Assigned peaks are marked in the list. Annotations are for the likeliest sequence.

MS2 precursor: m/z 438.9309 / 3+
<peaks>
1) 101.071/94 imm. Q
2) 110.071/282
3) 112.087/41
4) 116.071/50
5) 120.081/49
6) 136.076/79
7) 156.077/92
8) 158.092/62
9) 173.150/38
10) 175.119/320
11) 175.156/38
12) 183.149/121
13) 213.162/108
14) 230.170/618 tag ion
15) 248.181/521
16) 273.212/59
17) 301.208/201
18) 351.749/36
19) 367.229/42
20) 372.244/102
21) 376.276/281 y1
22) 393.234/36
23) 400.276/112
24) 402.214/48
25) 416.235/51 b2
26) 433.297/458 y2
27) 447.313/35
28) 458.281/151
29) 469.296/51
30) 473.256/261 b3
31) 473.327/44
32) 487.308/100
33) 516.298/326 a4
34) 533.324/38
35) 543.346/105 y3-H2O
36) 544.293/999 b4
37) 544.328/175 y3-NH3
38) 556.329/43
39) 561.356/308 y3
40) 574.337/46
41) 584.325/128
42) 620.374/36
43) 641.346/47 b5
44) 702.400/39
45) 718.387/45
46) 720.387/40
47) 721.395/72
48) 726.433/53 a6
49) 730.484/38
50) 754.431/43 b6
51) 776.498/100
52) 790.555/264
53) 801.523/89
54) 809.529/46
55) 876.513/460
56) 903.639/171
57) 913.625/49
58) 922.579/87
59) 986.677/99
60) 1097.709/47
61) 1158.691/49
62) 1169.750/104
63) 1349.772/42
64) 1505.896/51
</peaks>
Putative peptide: (+229.16)-GEGAPIQGK(+229.16)
How sure: confident, 99%
PTMs: a TMT 6/10/11-plex tag on the N-terminus and a TMT 6/10/11-plex tag on K9
Mass error: -0.0 ppm
Explained intensity: 43%
Bond coverage: 7 of 8
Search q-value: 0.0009

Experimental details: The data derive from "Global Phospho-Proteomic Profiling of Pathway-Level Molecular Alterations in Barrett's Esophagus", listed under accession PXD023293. Sample species: Homo sapiens. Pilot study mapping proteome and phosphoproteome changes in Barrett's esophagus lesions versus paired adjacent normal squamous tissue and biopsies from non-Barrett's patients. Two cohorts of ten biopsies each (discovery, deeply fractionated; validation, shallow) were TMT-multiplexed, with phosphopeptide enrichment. Conditions of this sample: material: esophageal biopsy; multiplexed: Barrett's esophagus, paired adjacent normal and non-Barrett's control biopsies. The protease used was trypsin. The mass spectrometer used for acquisition was Q Exactive HF-X. Fragment m/z values are singly charged equivalents where a charge could be assigned, and as recorded otherwise.